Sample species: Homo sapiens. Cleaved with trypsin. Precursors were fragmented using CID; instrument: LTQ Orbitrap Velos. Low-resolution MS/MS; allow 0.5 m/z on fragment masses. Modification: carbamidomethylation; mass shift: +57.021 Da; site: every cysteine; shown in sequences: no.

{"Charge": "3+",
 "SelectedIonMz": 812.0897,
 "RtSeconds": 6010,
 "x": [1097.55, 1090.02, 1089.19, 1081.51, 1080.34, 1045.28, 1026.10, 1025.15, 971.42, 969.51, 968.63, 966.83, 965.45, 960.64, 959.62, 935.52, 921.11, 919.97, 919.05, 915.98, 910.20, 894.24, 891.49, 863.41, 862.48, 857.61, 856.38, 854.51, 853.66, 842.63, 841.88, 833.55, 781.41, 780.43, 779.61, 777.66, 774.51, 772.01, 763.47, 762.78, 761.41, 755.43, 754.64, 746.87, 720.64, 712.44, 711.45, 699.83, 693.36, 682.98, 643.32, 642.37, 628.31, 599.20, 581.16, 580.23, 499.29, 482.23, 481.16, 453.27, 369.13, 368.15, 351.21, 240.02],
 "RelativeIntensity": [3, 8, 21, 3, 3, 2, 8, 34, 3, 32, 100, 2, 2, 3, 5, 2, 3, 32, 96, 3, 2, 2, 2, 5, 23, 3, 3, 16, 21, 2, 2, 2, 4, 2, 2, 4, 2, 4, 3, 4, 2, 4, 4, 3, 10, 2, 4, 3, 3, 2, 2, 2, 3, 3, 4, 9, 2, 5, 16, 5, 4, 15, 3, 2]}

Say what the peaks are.
b3-H2O or y3-NH3 (368.15) | b4-H2O or y4-H2O (481.16) | b5-H2O (580.23) | b5-H2O 13C (581.16) | y5 (628.31) | y12^2 (682.98) | b6-H2O (693.36) | y20-H2O^3 (720.64) | y16-H2O^2 (853.66) | y7 (856.38) | y16^2 (862.48) | y17^2 (919.05) | y18^2 or b18^2 (968.63) | y8 (971.42) | y19^2 (1025.15) | y20^2 (1089.19)

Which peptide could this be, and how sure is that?
EQQIVIQSSGGLSK(+8)DDIENMVK(+8)
Est. probability: 99%